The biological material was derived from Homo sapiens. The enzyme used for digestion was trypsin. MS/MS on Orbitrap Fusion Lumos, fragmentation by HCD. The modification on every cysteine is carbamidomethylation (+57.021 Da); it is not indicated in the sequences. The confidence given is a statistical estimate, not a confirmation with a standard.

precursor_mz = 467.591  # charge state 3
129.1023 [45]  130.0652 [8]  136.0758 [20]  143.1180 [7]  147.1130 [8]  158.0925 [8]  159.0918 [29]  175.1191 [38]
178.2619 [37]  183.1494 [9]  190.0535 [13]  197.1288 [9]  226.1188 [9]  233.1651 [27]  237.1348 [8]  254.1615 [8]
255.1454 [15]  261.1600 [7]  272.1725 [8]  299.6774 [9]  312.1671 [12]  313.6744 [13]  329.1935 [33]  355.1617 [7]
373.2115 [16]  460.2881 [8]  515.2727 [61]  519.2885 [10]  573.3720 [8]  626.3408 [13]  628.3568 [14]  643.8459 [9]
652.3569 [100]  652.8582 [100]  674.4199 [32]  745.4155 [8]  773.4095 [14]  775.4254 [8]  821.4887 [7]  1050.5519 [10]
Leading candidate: PPRFQFLWGPR (firm, 99%)
Mods: none | Formula: C69H97N19O13 | Backbone bonds with an ion: 8 of 10 | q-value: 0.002 | Organism: Homo sapiens | Order not fixed by the main ion series: P2-R3, F4-Q5
Fragment matches:
mz,ion
158.0925,y1-NH3
159.0918,imm. W
175.1191,y1
233.1651,int FL-CO
254.1615,y2-H2O
255.1454,y2-NH3
261.1600,int FL
272.1725,y2
312.1671,y3-NH3
313.6744,b5 2+
329.1935,y3
515.2727,y4
626.3408,b5
628.3568,y5
643.8459,y10-NH3 2+
652.3569,y10 2+
652.8582,y10 2+ 13C
745.4155,a6
773.4095,b6
775.4254,y6
1050.5519,y8